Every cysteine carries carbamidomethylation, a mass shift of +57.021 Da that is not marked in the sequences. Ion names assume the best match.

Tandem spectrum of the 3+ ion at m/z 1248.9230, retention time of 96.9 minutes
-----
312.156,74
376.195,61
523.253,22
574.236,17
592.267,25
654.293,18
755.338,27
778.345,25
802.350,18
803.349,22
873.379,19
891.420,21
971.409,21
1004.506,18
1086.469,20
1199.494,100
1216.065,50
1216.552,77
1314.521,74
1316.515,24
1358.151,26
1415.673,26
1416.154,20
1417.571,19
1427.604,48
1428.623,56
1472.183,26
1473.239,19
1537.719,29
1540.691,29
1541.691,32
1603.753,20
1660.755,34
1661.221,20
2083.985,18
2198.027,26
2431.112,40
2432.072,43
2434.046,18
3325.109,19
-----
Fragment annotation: 376.195 -> y3, 592.267 -> y5, 755.338 -> y6, 971.409 -> y8, 1199.494 -> y11, 1314.521 -> y12, 1427.604 -> y13, 1540.691 -> y14, 2431.112 -> y22, 1216.065 -> y22^2, 803.349 -> b8, 523.253 -> b6-H2O, 654.293 -> b7-H2O, 312.156 -> int PVD, 574.236 -> int PVDMM, 1541.691 -> y14 iso1
Candidates:
1. AGTPVDMMIDAIVPHLEEGDIIIDGGNSEYTDSNR - probable
PTMs: none
Elemental formula: C158H250N42O59S2
Theoretical neutral mass: 3743.7295 Da
Backbone bonds with an ion: 10 of 34
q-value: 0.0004
Residues the ladder does not order: A1-M8, I9-V13, P14-I21, G25-N27, S28-E29, T31-D32, S33-R35

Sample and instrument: The protease used was trypsin. Precursors were fragmented using HCD.